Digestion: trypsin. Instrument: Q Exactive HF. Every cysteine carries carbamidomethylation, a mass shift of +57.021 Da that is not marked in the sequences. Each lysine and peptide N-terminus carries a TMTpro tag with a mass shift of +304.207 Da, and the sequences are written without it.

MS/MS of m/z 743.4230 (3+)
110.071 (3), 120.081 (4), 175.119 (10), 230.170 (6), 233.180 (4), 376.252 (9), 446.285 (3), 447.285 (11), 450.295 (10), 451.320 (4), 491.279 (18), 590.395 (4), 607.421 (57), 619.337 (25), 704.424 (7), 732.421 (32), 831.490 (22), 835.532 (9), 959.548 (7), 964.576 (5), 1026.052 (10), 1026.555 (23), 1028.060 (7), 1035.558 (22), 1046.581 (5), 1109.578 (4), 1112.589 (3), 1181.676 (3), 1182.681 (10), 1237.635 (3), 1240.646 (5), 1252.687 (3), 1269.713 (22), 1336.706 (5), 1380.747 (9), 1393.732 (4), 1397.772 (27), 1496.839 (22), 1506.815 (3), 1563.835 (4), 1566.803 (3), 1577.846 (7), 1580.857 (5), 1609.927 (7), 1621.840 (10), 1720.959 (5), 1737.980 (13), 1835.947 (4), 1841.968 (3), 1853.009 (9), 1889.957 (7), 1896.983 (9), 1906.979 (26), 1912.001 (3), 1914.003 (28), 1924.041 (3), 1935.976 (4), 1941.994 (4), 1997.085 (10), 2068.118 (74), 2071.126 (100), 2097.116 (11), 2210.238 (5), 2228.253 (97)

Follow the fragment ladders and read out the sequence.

Charge 3+ and m/z 743.4230 put the neutral mass of the precursor at 2227.247 Da.

y series, read from the C-terminus, starting from water plus a proton (19.018):
y1 175.119: +156.101 = R
y2 607.421: +432.302 = K(+304.21)
y4 835.532: +228.111 = a mass that would fit D + L/I, or E + V, or M + P
y5 964.576: +129.044 = E
y7 1182.681: +218.105 = a mass that would fit A + F
y8 1269.713: +87.032 = S
y9 1397.772: +128.059 = Q
y10 1496.839: +99.067 = V
y11 1609.927: +113.088 = L/I
y12 1737.980: +128.053 = Q
y13 1853.009: +115.029 = D
Remaining mass between the last y ion and MH+: 375.25 = A with the terminal +304.21

For the b series, read from the N-terminus and start from a proton (1.007):
b1 376.252: +375.245 = A with the terminal +304.21
b2 491.279: +115.027 = D
b3 619.337: +128.058 = Q
b4 732.421: +113.084 = L/I
b5 831.490: +99.069 = V
b6 959.548: +128.058 = Q
b7 1046.581: +87.033 = S
b 1393.732: +347.151 = an unread stretch
b 1506.815: +113.083 = L/I
b 1621.840: +115.025 = D
From the last b ion to the whole peptide (MH+, less water): 588.40 = a mass that would fit K(+304.21) + R

From these steps alone: ADQLVQS<218.105>ELDKR. L is written for L/I.

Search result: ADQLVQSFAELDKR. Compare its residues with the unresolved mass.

218.105 = FA (calculated 218.106)
Calculated mass 2227.246 Da; observed 2227.247 Da.

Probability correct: 99%
Explained peaks:
120.081: F immonium
175.119: y1
376.252: b1
491.279: b2
590.395: y2-NH3
607.421: y2
619.337: b3
704.424: a4
732.421: b4
831.490: b5
835.532: y4
959.548: b6
964.576: y5
1046.581: b7
1182.681: y7
1252.687: y8-NH3
1269.713: y8
1380.747: y9-NH3
1393.732: b10
1397.772: y9
1496.839: y10
1506.815: b11
1609.927: y11
1621.840: b12
1720.959: y12-NH3
1737.980: y12
1853.009: y13
2228.253: precursor